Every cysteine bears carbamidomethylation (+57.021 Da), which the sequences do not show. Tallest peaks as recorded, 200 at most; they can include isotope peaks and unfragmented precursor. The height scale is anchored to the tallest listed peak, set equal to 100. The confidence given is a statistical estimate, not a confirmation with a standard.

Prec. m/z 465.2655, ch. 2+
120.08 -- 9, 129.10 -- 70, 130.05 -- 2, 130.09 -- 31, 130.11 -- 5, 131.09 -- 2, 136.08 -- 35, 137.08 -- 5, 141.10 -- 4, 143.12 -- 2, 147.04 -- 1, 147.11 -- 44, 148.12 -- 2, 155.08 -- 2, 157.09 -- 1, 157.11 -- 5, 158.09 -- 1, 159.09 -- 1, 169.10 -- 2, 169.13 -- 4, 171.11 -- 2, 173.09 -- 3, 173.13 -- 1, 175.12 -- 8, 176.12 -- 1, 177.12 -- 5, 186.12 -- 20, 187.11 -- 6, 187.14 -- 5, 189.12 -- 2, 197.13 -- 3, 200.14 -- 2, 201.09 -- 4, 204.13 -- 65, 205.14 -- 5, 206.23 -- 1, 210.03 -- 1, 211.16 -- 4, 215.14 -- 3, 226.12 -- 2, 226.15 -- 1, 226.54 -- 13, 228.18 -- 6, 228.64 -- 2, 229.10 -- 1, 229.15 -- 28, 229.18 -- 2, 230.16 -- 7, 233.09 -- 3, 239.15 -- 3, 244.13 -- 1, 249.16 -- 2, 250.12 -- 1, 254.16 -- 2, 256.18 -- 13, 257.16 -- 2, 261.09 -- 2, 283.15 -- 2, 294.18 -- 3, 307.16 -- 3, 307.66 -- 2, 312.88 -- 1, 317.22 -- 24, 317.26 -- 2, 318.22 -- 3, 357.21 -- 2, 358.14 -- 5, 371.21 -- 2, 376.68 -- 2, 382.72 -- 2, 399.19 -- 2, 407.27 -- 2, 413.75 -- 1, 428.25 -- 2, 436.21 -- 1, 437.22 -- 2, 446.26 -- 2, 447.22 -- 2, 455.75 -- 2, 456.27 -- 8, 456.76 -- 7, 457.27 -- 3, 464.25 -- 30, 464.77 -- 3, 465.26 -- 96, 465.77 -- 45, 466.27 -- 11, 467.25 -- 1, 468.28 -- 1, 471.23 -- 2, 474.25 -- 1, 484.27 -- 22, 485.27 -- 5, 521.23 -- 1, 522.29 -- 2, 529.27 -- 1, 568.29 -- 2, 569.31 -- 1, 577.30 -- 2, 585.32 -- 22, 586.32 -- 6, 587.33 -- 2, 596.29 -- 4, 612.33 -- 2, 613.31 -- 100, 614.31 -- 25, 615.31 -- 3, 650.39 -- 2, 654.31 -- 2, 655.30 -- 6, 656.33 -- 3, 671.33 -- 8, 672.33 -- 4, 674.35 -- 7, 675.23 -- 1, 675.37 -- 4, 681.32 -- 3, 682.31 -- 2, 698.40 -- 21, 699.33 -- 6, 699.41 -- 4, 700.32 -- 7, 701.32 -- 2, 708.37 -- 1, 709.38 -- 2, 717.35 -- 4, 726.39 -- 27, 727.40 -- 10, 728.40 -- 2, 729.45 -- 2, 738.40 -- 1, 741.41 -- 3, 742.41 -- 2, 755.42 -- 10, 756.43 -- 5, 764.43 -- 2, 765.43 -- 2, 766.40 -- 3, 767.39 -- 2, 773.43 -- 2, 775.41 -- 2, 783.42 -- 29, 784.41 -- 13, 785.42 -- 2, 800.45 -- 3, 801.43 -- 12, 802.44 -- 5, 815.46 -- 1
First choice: RVPMELGK
Posterior probability: 99%
Other candidates: none found
Formula: C40H72N12O11S; Share of listed intensity explained: 68%; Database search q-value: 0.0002
Fragment assignments:
ion	m/z
y1-H2O+	129.10
y1-NH3+	130.09
y1-H2O+ M+1	130.11
y1-NH3+ M+1	131.09
internal-LG-CO	143.12
y1+	147.11
y1+ M+1	148.12
internal-VP-CO	169.13
internal-LG	171.11
y2-H2O+	186.12
y2-NH3+	187.11
internal-VP	197.13
y2+	204.13
y2+ M+1	205.14
a2+	228.18
b2-NH3+	239.15
b2+	256.18
internal-ME	261.09
b5++	307.16
b5++ M+1	307.66
y3+	317.22
y3+ M+1	318.22
internal-PME	358.14
y4-H2O+	428.25
y4+	446.26
precursor++	465.26
precursor++ M+1	465.77
precursor++ M+2	466.27
b4+	484.27
b4+ M+1	485.27
y5+	577.30
a5+	585.32
a5+ M+1	586.32
a5+ M+2	587.33
b5-NH3+	596.29
b5+	613.31
b5+ M+1	614.31
b5+ M+2	615.31
y6+	674.35
a6+	698.40
b6-NH3+	709.38
b6+	726.39
b6+ M+1	727.40
b6+ M+2	728.40
a7+	755.42
a7+ M+1	756.43
y7+	773.43
b7+	783.42
b7+ M+1	784.41

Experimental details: Sample: Fervidobacterium changbaicum. Recorded for this sample: strain: CBS-1; genome: CP026721. Cleavage enzyme: trypsin. Instrument | Orbitrap Exploris 480.